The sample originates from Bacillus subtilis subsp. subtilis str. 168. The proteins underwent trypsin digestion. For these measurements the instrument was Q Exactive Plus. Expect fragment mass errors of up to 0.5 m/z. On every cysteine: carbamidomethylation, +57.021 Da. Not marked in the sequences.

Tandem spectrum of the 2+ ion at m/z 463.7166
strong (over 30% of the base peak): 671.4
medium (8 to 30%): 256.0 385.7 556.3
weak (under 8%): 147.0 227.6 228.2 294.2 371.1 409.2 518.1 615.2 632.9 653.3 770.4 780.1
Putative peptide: [Formyl]-GAVDFDFK
Assignment confidence: strong
Modified residues: formylation on the N-terminus
Molecular formula: C43H59N9O14
Precursor error: +0.5 ppm
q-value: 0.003
Source protein: Ribonuclease R (rnr, O32231)
Taxon: Bacillus subtilis
Residues the ladder does not order: G1-A2
Fragment matches: 147.0 [y_1], 294.2 [y_2], 409.2 [y_3], 556.3 [y_4], 671.4 [y_5], 770.4 [y_6], 385.7 [y_6(2+)], 256.0 [b_3], 371.1 [b_4], 518.1 [b_5], 780.1 [b_7], 653.3 [y_5-H2O], 615.2 [b_6-H2O], 228.2 [a_3]